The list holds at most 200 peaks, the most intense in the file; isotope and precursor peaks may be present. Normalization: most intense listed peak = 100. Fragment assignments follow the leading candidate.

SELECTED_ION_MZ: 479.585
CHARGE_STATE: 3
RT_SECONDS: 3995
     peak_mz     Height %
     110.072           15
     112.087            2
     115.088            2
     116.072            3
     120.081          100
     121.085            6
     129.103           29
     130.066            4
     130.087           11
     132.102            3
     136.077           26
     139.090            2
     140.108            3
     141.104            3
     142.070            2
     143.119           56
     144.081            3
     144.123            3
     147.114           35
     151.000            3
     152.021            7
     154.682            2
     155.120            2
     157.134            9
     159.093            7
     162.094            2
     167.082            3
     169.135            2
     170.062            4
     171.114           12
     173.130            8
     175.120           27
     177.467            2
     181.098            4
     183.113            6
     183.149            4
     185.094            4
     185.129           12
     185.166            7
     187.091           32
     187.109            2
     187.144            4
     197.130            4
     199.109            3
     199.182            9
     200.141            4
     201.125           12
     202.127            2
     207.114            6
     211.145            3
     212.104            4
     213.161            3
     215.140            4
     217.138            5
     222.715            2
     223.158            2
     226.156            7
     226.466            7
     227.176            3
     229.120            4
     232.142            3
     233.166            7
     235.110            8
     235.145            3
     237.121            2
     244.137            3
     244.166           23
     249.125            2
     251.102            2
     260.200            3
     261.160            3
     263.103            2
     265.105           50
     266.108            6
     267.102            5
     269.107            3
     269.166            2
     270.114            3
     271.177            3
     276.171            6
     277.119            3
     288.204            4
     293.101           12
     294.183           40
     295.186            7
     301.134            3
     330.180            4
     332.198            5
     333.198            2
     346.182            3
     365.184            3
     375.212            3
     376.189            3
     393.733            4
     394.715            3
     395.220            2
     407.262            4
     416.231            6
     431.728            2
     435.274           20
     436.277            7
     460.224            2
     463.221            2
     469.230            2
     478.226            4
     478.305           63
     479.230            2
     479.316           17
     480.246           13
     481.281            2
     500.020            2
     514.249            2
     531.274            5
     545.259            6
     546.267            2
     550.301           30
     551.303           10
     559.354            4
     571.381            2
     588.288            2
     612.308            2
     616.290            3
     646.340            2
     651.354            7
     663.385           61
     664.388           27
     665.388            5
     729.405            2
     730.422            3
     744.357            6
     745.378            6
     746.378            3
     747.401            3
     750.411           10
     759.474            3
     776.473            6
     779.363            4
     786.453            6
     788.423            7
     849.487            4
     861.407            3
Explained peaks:
- y1+ +K, 147.114
- y2+ +P, 244.166
- y3+ +M, 375.212
- y5+ +YL, 651.354
- y6+ +H, 788.423
- y6++, 394.715
- b2+ +GL, 171.114
- y1-H2O+, 129.103
- y1-NH3+, 130.087
- y2-H2O+, 226.156
- b10-H2O++, 588.288
- a2+, 143.119
- int. SLMH, 469.230
- int. LMHY, 545.259
- H immonium, 110.072
- F immonium, 120.081
- Y immonium, 136.077
- F immonium isotope, 121.085
- a2+ isotope, 144.123
- y6++ isotope, 395.220
- int. LMHY isotope, 546.267
Peptide: GLFSLMHYLMPK, 95%
Modified residues: none
Monoisotopic mass: 1435.7356 Da
Share of listed intensity explained: 30%
Bonds covered: 6 of 11

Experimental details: The digesting enzyme was trypsin. Fragmentation: HCD.